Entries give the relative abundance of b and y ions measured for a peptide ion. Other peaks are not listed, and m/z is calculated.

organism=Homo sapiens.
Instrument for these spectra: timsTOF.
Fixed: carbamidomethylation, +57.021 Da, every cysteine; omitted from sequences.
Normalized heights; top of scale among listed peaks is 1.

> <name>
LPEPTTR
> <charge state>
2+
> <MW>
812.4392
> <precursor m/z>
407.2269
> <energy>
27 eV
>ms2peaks
211.144;0.07 "b2"
276.167;0.05 "y2"
377.214;0.12 "y3"
474.267;1.00 "y4"
603.310;0.28 "y5"
700.362;0.08 "y6"

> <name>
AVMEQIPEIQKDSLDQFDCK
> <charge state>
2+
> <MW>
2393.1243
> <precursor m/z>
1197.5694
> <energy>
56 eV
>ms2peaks
431.196;0.66 "b4"
559.254;1.00 "b5"
672.339;0.75 "b6"
697.297;0.77 "y5"
812.324;0.29 "y6"
1012.440;0.82 "y8"
1127.467;0.19 "y9"

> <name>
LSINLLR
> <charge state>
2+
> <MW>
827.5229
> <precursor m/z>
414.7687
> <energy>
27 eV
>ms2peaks
288.203;0.89 "y2"
314.207;0.42 "b3"
401.287;1.00 "y3"
515.330;0.99 "y4"
628.414;0.84 "y5"
715.446;0.62 "y6"

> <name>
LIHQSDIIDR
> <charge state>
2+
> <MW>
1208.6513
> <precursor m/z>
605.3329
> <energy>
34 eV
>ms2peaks
364.234;0.53 "b3"
403.230;0.49 "y3"
492.293;0.28 "b4"
516.314;0.56 "y4"
694.352;0.30 "b6"
718.373;0.96 "y6"
807.436;0.26 "b7"
846.432;1.00 "y7"
983.490;0.07 "y8"
1035.547;0.87 "b9"

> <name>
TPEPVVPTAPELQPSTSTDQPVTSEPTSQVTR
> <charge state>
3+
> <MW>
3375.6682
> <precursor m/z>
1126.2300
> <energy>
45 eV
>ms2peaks
375.235;0.47 "y3"
503.294;0.39 "y4"
524.271;0.36 "b5"
590.326;0.70 "y5"
623.340;0.94 "b6"
651.338;0.87 "y12++"
715.368;0.76 "y13++"
788.426;1.00 "y7"
821.440;0.16 "b8"
866.921;0.53 "y16++"
892.477;0.57 "b9"
917.445;0.17 "y17++"
917.469;0.19 "y8"
1004.501;0.30 "y9"
1009.487;0.77 "y19++"
1105.548;0.30 "y10"
1118.573;0.76 "b11"
1204.617;0.52 "y11"
1301.670;0.35 "y12"
1359.715;0.51 "b13"
1429.728;0.45 "y13"
1644.848;0.32 "b16"

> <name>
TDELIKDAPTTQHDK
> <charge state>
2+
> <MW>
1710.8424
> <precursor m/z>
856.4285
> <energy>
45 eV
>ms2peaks
346.124;0.93 "b3"
399.199;0.74 "y3"
459.209;1.00 "b4"
572.293;0.57 "b5"
815.415;0.97 "b7"
826.405;0.74 "y7"
897.442;0.73 "y8"
1012.469;0.70 "y9"
1140.564;0.47 "y10"
1253.648;0.74 "y11"
1366.733;0.10 "y12"

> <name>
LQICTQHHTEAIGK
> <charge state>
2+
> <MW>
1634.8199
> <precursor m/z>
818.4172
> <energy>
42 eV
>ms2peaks
355.234;1.00 "b3"
388.255;0.39 "y4"
517.298;0.80 "y5"
618.346;0.57 "y6"
755.405;0.51 "y7"
892.464;0.35 "y8"
1020.522;0.56 "y9"
1119.536;0.22 "b9"
1121.570;0.15 "y10"
1281.600;0.18 "y11"
1432.700;0.08 "b12"

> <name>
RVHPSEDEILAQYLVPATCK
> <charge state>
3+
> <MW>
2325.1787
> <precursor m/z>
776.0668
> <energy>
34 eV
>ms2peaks
408.191;0.25 "y3"
475.720;0.39 "b8++"
476.252;0.36 "y8++"
479.228;0.48 "y4"
532.262;0.35 "b9++"
576.281;0.17 "y5"
588.804;0.37 "b10++"
624.323;1.00 "b11++"
675.349;0.30 "y6"
688.352;0.29 "b12++"
688.884;0.65 "y12++"
706.363;0.38 "b6"
769.884;0.27 "b13++"
788.433;0.22 "y7"
826.426;0.62 "b14++"
875.960;0.24 "b15++"
924.486;0.23 "b16++"
950.433;0.21 "b8"
951.497;0.25 "y8"
1063.517;0.05 "b9"
1079.555;0.18 "y9"
1090.544;0.11 "b19++"
1150.593;0.23 "y10"

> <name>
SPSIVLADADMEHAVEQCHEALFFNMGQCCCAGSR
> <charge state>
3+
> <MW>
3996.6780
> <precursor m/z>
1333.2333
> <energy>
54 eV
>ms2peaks
272.124;0.97 "b3"
385.208;0.23 "b4"
484.277;0.91 "b5"
550.240;1.00 "y5"
710.271;0.51 "y6"
1110.488;0.82 "b20++"
1146.007;0.82 "b21++"

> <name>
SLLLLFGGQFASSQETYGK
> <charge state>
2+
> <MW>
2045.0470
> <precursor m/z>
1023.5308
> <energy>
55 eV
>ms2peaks
201.123;0.65 "b2"
314.207;0.55 "b3"
367.198;0.37 "y3"
427.292;1.00 "b4"
540.376;0.51 "b5"
597.288;0.19 "y5"
725.346;0.46 "y6"
812.378;0.80 "y7"
899.411;0.46 "y8"
970.448;0.55 "y9"
1076.614;0.75 "b10"
1117.516;0.31 "y10"
1302.596;0.27 "y12"
1359.618;0.20 "y13"
1506.686;0.50 "y14"

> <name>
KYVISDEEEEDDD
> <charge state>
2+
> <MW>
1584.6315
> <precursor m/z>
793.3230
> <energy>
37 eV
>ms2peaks
391.234;0.49 "b3"
504.318;0.47 "b4"
591.350;1.00 "b5"
622.184;0.37 "y5"
835.420;0.25 "b7"
964.462;0.66 "b8"
1082.328;0.12 "y9"
1093.505;0.52 "b9"
1222.547;0.32 "b10"

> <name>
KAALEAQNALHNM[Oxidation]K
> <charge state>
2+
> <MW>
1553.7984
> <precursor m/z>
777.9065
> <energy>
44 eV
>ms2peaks
271.176;0.29 "b3"
384.261;0.75 "b4"
408.191;0.49 "y3"
513.303;1.00 "b5"
545.250;0.31 "y4"
584.340;0.47 "b6"
729.371;0.58 "y6"
826.442;0.61 "b8"
843.414;0.08 "y7"
897.479;0.46 "b9"
1010.563;0.06 "b10"
1042.510;0.53 "y9"
1147.622;0.64 "b11"
1171.552;0.31 "y10"
1284.636;0.17 "y11"
1355.674;0.29 "y12"

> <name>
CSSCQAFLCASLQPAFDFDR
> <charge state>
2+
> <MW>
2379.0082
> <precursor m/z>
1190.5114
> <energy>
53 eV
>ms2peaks
248.070;0.70 "b2"
335.102;0.60 "b3"
437.214;0.34 "y3"
495.133;0.62 "b4"
552.241;0.30 "y4"
623.191;0.59 "b5"
694.228;0.79 "b6"
699.310;0.37 "y5"
770.347;0.47 "y6"
841.297;0.53 "b7"
867.400;1.00 "y7"
954.381;0.52 "b8"
995.458;0.20 "y8"
1108.542;0.34 "y9"
1114.411;0.61 "b9"
1185.449;0.55 "b10"
1195.574;0.70 "y10"
1266.611;0.41 "y11"
1385.565;0.31 "b12"
1426.642;0.48 "y12"
1539.726;0.30 "y13"
1686.794;0.60 "y14"

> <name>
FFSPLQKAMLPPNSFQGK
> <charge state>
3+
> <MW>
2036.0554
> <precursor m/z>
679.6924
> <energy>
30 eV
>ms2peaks
659.353;0.61 "y12++"
680.336;1.00 "y6"
720.372;0.63 "b6"
779.908;0.86 "b14++"
779.924;0.39 "y14++"
828.451;0.38 "y15++"
853.442;0.34 "b15++"
917.471;0.59 "b16++"
945.501;0.35 "y17++"
945.982;0.73 "b17++"